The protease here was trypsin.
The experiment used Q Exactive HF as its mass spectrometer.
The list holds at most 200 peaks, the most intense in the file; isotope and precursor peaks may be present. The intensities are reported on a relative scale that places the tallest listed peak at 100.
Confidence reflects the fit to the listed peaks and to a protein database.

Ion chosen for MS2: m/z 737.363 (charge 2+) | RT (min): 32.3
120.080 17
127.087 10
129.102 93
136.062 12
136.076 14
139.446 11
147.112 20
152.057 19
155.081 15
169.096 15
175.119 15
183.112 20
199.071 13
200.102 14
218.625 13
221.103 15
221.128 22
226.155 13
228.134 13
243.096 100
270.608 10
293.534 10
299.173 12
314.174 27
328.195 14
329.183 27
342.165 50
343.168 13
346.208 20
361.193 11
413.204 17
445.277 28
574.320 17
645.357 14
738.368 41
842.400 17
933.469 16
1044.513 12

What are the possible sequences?
(+42.01)-AEVAQNSSAEVQAK - 0.99

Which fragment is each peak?
y1 at 147.112; y3 at 346.208; y4 at 445.277; y5 at 574.320; y6 at 645.357; y9 at 933.469; b2 at 243.096; b3 at 342.165; b4 at 413.204; y1-H2O at 129.102; y3-H2O at 328.195; y3-NH3 at 329.183; a3 at 314.174; internal AQ at 200.102; internal VQ at 228.134; internal VAQ at 299.173; b3 isotope at 343.168

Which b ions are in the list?
b2, b3 and b4.